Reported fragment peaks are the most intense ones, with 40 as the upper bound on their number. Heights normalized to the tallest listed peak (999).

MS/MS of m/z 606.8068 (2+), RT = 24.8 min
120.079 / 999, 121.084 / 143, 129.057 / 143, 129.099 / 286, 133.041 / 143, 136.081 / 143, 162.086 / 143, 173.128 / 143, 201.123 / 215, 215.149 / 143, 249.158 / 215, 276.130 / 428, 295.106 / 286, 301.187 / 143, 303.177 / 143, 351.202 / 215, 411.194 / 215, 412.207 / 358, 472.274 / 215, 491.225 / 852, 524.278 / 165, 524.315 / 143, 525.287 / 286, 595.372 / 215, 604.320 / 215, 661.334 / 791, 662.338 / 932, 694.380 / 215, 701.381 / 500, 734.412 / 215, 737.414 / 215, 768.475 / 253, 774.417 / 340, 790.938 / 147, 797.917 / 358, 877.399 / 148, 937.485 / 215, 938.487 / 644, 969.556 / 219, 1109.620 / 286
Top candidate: AGFYLGIPC(cam)SK
Certainty: 99%
PTMs: carbamidomethylation on C9 | Share of listed intensity explained: 33% | Bonds covered: 5 of 10 | Stretches of unproven order: A1-F3, P8-K11
Ion assignments:
491.225 → y4
604.320 → y5
661.334 → y6
774.417 → y7
937.485 → y8
276.130 → b3
120.079 → imm(F)
121.084 → imm(F) M+1

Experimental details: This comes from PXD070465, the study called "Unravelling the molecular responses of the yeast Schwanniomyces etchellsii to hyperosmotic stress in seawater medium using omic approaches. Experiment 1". Conditions of this sample: organism: Schwanniomyces etchellsii; strain: CECT 11406; material: yeast cells. Peptides were produced with trypsin as the protease. The spectra were recorded on TripleTOF 6600+.